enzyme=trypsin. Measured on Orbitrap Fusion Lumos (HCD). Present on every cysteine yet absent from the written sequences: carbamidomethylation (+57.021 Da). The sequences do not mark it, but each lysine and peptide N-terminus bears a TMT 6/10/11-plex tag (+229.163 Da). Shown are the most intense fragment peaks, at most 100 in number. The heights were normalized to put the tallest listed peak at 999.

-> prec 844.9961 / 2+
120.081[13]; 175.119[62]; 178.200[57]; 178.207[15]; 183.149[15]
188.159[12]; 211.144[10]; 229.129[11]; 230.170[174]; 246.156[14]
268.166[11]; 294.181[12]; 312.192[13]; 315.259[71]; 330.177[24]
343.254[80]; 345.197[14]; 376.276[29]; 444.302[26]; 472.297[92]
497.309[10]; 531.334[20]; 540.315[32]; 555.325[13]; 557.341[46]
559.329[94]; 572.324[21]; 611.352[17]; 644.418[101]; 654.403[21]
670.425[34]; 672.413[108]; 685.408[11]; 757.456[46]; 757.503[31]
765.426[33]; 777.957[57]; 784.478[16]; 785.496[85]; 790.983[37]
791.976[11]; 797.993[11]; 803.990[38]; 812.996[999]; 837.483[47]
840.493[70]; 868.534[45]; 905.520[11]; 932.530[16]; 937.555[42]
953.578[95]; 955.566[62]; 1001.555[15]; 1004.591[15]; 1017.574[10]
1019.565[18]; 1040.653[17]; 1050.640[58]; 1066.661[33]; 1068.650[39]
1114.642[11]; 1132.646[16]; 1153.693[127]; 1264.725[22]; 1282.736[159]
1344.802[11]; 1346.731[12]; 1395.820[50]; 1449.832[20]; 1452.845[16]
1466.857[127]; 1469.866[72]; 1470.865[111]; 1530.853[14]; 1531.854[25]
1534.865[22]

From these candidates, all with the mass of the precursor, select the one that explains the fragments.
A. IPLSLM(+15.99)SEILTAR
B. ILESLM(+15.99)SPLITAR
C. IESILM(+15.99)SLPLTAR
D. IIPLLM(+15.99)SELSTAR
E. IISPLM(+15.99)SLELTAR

The answer is IESILM(+15.99)SLPLTAR, option C. Ion matches (b and y): 4 for A, 11 for B, 15 for C, 4 for D and 4 for E.

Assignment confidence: confident
Ions assigned:
y(1) 175.119
y(2) 246.156
y(5) 557.341
y(6) 670.425
y(7) 757.456
y(9) 1017.574
y(12) 1346.731
b(1) 343.254
b(2) 472.297
b(3) 559.329
b(4) 672.413
b(5) 785.496
b(6) 932.530
b(7) 1019.565
b(8) 1132.646
y(2)-NH3 229.129
y(3)-NH3 330.177
y(5)-NH3 540.315
y(8)-CH4SO 840.493
y(9)-CH4SO 953.578
y(10)-CH4SO 1066.661
y(11)-CH4SO 1153.693
y(12)-CH4SO 1282.736
b(4)-H2O 654.403
b(6)-CH4SO 868.534
b(7)-CH4SO 955.566
b(7)-H2O 1001.555
b(8)-CH4SO 1068.650
b(8)-H2O 1114.642
a(1) 315.259
a(2) 444.302
a(3) 531.334
a(4) 644.418
a(5) 757.503
precursor-CH4SO++ 812.996
PLT-H2O internal 294.181
PLT internal 312.192
intact tag 230.170